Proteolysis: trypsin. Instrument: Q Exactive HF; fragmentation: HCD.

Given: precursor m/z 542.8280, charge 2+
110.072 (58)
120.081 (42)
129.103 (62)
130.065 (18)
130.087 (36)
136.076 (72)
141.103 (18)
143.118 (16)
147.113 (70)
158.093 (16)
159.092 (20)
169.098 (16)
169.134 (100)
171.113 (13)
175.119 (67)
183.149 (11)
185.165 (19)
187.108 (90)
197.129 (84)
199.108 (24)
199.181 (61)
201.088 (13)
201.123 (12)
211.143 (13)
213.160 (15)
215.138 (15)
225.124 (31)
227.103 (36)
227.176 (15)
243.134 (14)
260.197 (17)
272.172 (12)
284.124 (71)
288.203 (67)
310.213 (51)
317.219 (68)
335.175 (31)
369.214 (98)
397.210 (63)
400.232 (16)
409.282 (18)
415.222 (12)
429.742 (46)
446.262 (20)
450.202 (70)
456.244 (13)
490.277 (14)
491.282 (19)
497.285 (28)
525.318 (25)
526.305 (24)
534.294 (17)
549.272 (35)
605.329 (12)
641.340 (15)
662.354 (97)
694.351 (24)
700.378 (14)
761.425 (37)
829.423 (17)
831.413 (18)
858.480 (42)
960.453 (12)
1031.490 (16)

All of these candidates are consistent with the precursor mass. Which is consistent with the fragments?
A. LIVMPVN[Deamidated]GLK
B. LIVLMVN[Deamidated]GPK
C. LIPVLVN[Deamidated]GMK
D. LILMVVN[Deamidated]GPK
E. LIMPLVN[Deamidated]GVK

Answer: C
b and y ions with a match: 6 for A, 4 for B, 9 for C, 4 for D and 4 for E.

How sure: near certain, 99%
Interpreted peaks: y1-H2O (129.103), y1-NH3 (130.087), y1 (147.113), a2 (199.181), b2 (227.176), IPV internal (310.213), y3 (335.175), PVLV internal (409.282), y8 2+ (429.742), y4 (450.202), y5 (549.272), y6 (662.354), y7 (761.425), y8 (858.480)